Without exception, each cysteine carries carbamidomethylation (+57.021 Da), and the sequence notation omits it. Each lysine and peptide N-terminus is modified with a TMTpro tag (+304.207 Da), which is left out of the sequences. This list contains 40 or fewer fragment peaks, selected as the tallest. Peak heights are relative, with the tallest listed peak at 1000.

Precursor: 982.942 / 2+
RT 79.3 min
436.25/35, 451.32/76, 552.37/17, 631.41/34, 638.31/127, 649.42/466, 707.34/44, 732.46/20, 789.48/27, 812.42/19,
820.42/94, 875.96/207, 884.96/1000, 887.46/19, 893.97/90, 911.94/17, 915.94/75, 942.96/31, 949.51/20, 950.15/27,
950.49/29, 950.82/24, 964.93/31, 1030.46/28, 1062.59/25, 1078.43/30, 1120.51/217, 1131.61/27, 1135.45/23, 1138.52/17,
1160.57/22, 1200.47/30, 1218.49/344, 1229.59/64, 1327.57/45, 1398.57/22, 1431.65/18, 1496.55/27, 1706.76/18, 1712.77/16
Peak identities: 451.32 = y1 +K, 552.37 = y2 +T, 649.42 = y3 +P, 887.46 = y5 +GT(+79.97), 1160.57 = y7 +IC, 1327.57 = y8 +S(+79.97), 436.25 = b1 +M, 638.31 = b3 +SD, 1078.43 = b6 +S(+79.97)IC, 1135.45 = b7 +G, 631.41 = y3-18, 732.46 = y4-98, 812.42 = y4-18, 789.48 = y5-98, 949.51 = y6-98, 1030.46 = y6-17, 1062.59 = y7-98, 1229.59 = y8-98, 1431.65 = y10-98, 707.34 = b4-98, 820.42 = b5-98, 1218.49 = b8-98, 1496.55 = b10-18
Candidates: {"MSDS(+79.97)ICGT(+79.97)PTK": "99%"}
Theoretical neutral mass: 1963.8683 Da; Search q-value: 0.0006; Order not fixed by the main ion series: S2-D3, I5-C6

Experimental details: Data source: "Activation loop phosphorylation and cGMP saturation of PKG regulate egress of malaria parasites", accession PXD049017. organism=Plasmodium falciparum 3D7. Sample conditions: strain: 3D7; material: schizonts; treatment: compound 2 for 2 h then washout for 15 min; extract: phosphopeptides (SMOAC TiO2 and Fe-NTA), high pH reversed-phase fraction; tmt mix: PKG-GFP control, pkg T695A and pkg T695E lines (rapamycin treated), 3 biological x 2 technical replicates; fraction: 4. Protein digestion was performed with trypsin. Instrument = Orbitrap Eclipse; fragmentation = CID.